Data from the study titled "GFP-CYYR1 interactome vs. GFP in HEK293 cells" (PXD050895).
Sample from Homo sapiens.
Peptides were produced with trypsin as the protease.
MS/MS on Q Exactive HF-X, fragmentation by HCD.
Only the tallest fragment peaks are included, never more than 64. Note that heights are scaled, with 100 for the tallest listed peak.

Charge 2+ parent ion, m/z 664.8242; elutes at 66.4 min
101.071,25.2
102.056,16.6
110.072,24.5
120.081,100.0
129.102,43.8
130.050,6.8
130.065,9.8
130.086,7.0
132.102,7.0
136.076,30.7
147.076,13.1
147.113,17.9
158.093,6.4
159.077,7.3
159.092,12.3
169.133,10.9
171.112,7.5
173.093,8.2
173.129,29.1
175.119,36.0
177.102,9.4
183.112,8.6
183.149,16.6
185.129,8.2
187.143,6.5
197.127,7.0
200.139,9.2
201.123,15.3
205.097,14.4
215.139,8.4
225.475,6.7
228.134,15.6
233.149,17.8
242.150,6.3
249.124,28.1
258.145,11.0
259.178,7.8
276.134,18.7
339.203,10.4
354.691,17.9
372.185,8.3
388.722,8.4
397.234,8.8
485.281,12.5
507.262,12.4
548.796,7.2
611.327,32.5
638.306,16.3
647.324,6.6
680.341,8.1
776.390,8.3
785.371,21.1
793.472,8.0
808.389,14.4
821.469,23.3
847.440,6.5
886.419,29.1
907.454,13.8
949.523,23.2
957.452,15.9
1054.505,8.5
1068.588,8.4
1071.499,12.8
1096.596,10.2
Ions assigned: 175.12 -> y1; 507.26 -> y4; 638.31 -> y5; 785.37 -> y6; 886.42 -> y7; 957.45 -> y8; 1071.50 -> y9; 258.15 -> b3; 372.19 -> b4; 158.09 -> y1-NH3; 120.08 -> imm. F
Candidate: SGLNATFMAFNR, confident
Formula: C58H89N17O17S
Theoretical neutral mass: 1327.6343 Da
Explained intensity: 27%
Bonds covered: 7 of 11
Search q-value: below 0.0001
Species: Homo sapiens
Order taken from the database: S1-L3, A9-N11